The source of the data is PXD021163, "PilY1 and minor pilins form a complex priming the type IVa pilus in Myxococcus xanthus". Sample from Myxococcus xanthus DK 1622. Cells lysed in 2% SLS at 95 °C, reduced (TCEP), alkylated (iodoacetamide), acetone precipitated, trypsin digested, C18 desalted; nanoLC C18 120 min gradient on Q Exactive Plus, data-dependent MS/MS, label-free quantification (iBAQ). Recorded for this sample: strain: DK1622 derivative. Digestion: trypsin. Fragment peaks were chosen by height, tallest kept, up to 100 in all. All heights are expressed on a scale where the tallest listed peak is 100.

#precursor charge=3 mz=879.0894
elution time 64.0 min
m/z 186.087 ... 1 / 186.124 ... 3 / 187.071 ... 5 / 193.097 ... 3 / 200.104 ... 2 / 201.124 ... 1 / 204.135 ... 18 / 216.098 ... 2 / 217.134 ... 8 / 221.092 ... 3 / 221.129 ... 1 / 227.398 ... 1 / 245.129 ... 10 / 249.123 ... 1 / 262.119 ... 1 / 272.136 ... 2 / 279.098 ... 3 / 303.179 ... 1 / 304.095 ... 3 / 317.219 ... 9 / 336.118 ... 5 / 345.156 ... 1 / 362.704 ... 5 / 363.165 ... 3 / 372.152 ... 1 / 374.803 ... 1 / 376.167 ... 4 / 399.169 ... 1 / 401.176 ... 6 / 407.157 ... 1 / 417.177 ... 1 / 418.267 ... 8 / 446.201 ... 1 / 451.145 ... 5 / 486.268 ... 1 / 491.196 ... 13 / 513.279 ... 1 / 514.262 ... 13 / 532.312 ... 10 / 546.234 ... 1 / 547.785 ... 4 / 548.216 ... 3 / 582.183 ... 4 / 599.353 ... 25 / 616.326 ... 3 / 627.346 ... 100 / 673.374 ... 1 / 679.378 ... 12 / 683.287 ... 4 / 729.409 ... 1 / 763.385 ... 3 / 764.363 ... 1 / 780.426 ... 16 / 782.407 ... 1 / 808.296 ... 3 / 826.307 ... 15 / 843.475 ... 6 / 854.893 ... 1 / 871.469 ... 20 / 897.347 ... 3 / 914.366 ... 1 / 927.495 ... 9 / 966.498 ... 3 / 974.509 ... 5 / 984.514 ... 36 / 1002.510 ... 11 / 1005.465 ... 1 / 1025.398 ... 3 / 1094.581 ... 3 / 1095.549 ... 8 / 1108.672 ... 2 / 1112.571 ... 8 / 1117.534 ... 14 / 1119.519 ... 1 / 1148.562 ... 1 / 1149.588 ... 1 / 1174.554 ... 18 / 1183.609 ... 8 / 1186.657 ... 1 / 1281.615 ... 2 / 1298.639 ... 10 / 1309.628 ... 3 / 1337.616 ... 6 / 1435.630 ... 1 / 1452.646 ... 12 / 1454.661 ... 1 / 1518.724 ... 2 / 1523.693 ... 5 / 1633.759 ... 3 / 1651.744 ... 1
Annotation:
m/z 204.14: y2
m/z 317.22: y3
m/z 418.27: y4
m/z 532.31: y5
m/z 679.38: y6
m/z 780.43: y7
m/z 927.50: y8
m/z 984.51: y9
m/z 1112.57: y10
m/z 1183.61: y11
m/z 1298.64: y12
m/z 1518.72: y14
m/z 1633.76: y15
m/z 272.14: b2
m/z 401.18: b3
m/z 514.26: b4
m/z 627.35: b5
m/z 362.70: b6^2
m/z 871.47: b7
m/z 1002.51: b8
m/z 1117.53: b9
m/z 1174.55: b10
m/z 1337.62: b11
m/z 1452.65: b12
m/z 1523.69: b13
m/z 1651.74: b14
m/z 854.89: b15^2
m/z 186.12: y2-H2O
m/z 201.12: y4-NH3^2
m/z 966.50: y9-H2O
m/z 1095.55: y10-NH3
m/z 547.79: y10-H2O^2
m/z 1281.62: y12-NH3
m/z 249.12: b4-NH3^2
m/z 1435.63: b12-NH3
m/z 486.27: a4
m/z 599.35: a5
m/z 843.48: a7
m/z 974.51: a8
m/z 1309.63: a11
m/z 186.09: int(QG)
m/z 187.07: int(DA)
m/z 193.10: int(GY-CO)
m/z 200.10: int(AQ)
m/z 216.10: int(NT)
m/z 217.13: int(PF-CO)
m/z 221.09: int(GY)
m/z 245.13: int(PF)
m/z 262.12: int(FN)
m/z 279.10: int(YD)
m/z 304.10: int(MDG)
m/z 336.12: int(DGY)
m/z 345.16: int(TFN-H2O)
m/z 363.17: int(TFN)
m/z 372.15: int(DAQG)
m/z 376.17: int(PFM)
m/z 407.16: int(GYDA)
m/z 451.15: int(DGYD)
m/z 491.20: int(PFMD)
m/z 548.22: int(PFMDG)
Peptide: RDELLPFMDGYDAQGFTFNTLGK (0.99)
Modified residues: none; Chemical formula: C119H175N29O37S; Calculated monoisotopic mass: 2634.2424 Da; Precursor mass error: +1.5 ppm; Backbone bonds with an ion: 20 of 22; Protein match: Lipoprotein (MXAN_6709, Q1CXP7); Position in protein: 253-275